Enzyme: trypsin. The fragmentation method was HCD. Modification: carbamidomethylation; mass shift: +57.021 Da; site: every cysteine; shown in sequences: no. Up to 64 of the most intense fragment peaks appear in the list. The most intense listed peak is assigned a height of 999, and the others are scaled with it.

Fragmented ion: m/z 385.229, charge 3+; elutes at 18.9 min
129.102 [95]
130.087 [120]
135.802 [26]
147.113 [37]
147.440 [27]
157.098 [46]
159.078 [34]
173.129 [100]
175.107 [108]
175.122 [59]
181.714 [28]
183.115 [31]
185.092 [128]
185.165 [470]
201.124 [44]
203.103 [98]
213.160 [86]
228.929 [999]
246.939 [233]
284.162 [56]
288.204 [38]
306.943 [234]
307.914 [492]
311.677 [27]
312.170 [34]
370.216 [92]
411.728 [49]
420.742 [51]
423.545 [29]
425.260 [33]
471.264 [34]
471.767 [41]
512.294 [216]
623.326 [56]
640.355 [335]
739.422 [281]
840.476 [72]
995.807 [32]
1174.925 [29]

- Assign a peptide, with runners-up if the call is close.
  LVTTVQSHIR (very high)

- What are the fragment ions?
  185.165	a2
640.355	y5
739.422	y6
512.294	y4
370.216	y6++
213.160	b2
840.476	y7
175.122	y1
623.326	y5-NH3
420.742	y7++
411.728	y7-H2O++
288.204	y2
471.264	y8++
312.170	y5-NH3++
425.260	y3
311.677	y5-H2O++